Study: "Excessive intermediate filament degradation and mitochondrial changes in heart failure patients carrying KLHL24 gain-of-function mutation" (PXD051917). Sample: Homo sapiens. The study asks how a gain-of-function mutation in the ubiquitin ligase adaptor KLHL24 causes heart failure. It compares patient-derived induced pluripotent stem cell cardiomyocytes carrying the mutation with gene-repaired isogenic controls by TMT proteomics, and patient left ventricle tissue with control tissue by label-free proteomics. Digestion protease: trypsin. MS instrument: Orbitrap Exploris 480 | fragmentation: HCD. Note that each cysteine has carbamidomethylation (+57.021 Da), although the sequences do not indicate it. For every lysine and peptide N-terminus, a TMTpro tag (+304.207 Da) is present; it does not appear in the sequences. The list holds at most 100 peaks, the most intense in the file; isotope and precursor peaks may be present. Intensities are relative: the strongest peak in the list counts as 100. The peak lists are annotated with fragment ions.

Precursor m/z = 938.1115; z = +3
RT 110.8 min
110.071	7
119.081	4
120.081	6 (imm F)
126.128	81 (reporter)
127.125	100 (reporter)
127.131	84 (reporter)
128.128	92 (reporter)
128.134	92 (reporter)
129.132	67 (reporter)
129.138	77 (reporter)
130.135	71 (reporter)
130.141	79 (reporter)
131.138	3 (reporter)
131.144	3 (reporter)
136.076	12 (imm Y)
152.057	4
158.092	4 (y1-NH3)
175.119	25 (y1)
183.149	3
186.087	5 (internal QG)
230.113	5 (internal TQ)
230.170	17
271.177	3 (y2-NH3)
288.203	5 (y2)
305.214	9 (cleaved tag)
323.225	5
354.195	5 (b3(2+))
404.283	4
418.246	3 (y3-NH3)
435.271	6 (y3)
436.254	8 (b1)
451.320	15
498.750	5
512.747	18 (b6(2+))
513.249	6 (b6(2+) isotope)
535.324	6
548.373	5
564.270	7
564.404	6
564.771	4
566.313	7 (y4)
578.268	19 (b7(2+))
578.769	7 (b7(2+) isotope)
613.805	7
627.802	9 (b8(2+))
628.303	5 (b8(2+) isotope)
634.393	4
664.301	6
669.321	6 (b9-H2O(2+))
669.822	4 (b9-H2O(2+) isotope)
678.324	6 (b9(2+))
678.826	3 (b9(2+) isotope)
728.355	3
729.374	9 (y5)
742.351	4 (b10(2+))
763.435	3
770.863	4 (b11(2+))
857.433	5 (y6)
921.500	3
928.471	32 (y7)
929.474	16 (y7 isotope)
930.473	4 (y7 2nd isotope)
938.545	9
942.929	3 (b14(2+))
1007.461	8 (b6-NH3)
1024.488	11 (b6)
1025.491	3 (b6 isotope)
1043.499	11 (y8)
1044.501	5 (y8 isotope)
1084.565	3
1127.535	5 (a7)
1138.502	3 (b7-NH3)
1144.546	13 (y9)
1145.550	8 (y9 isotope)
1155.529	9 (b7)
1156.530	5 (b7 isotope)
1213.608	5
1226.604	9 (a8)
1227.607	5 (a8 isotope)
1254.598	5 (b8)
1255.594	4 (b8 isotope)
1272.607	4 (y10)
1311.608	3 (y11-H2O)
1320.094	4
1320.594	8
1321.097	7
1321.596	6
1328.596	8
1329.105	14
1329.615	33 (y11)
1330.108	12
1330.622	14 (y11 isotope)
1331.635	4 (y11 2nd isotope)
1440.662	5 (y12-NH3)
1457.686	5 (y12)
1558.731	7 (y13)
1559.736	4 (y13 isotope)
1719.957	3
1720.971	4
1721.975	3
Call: MRDMGEMVTQGQTDAQYMFLR
Certainty: firm
Alternative assignments: -
Modified residues: only the fixed ones
Formula: C112[13C]7H191N31[15N]2O37S4
Calculated mass: 2811.3137 Da
Intensity explained: 85%
Backbone bonds with an ion: 17 of 20
From protein: Spectrin beta chain, non-erythrocytic 1 (SPTBN1, Q01082)
Residues: 1121-1141
Protein's organism: Homo sapiens
Measured neutral mass: 2811.313 Da
Residues the ladder does not order: R2-D3, M4-E6
Likely also present: MVVESAYEVIK, charge 2, m/z 938.54; its peaks: y1 451.320, b2 535.324, y2 564.404, b3 634.393, b4 763.435, b6 921.500, b7 1084.565, b8 1213.608